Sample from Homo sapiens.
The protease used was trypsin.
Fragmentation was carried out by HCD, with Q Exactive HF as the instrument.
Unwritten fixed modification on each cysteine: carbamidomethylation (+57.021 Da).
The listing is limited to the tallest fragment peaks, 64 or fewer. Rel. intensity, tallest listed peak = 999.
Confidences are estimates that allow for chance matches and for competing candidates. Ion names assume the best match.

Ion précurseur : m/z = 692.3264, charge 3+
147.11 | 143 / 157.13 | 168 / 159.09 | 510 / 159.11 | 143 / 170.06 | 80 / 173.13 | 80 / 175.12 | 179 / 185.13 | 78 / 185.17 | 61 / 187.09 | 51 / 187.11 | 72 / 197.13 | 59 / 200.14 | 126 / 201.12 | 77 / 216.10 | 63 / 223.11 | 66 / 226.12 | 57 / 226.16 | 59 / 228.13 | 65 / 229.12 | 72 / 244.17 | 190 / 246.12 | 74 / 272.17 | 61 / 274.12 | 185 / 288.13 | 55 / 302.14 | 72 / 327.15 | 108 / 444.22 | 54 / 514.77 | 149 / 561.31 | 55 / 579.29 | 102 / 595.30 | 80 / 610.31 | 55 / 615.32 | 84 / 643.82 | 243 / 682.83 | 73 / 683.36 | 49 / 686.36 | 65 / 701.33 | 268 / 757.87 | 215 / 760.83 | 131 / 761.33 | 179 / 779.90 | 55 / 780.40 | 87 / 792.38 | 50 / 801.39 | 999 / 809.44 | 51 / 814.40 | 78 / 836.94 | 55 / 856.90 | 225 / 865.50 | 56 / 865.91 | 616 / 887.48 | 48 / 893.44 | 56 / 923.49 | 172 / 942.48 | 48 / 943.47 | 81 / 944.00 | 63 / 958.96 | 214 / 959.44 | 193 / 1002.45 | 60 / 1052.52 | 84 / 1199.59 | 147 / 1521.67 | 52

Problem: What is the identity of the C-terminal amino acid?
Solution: Arginine (R).

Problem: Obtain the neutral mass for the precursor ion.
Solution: 2073.957 Da, obtained as 3 × (m/z − 1.00728).

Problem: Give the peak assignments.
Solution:
175.12,y1 +R
615.32,y6
686.36,y7 +A
514.77,y9^2+ +WR
579.29,y10^2+ +E
643.82,y11^2+ +E
701.33,y12^2+ +D
757.87,y13^2+ +L
801.39,y14^2+ +S
865.91,y15^2+ +E
958.96,y16^2+ +W
792.38,y14-H2O^2+
856.90,y15-H2O^2+
327.15,b3-H2O
173.13,int(SL-CO)
201.12,int(SL)
226.12,int(PQ)
229.12,int(LD)
246.12,int(SW-CO)
274.12,int(SW)
159.09,immonium W

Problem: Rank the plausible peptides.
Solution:
1. ASWESLDEEWRAPQAGSR (confident)

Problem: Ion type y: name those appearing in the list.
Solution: y1, y6, y7, y9, y10, y11, y12, y13, y14, y15 and y16.

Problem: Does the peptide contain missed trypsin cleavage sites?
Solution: Yes; the enzyme missed 1, after R11.

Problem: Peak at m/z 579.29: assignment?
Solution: That peak, m/z 579.29, is y10^2+: the last 10 residues (EWRAPQAGSR), charge 2+.

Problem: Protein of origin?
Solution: Cdc42 effector protein 1 (CDC42EP1, Q00587), residues 349 to 366.